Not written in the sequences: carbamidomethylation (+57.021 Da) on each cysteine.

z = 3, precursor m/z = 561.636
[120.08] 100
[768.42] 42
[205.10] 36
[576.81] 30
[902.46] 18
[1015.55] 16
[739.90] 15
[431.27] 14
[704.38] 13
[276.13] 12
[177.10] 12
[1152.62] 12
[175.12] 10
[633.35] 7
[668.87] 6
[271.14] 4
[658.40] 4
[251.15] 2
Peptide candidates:
1) FGAAAIHIEDQVGAKR (near certain, 99%)
Molecular formula: C74H119N23O22 | Explained intensity: 97% | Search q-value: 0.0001 | From protein: 2-methylisocitrate lyase (prpB, Q88KF6) | Precursor neutral mass: 1681.886 Da | Order taken from the database: E9-D10, Q11-V12, G13-K15
Fragment assignments: Imm-F (120.08), y1 (175.12), a2 (177.10), b2 (205.10), internal IH (251.15), internal GAAA (271.14), b3 (276.13), y4 (431.27), y10^2 (576.81), y11^2 (633.35), y6 (658.40), y12^2 (668.87), y13^2 (704.38), y14^2 (739.90), y15^2 (768.42), y8 (902.46), y9 (1015.55)

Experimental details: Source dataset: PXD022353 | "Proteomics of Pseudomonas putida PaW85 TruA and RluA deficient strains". Source species: Pseudomonas putida KT2440. Sample details: strain: PaW85 (KT2440 isogenic); material: whole cells; genotype: truA deletion; medium: M9 glucose + casamino acids; time: mid-log phase. The sample was digested using trypsin. Instrument | LTQ Orbitrap XL.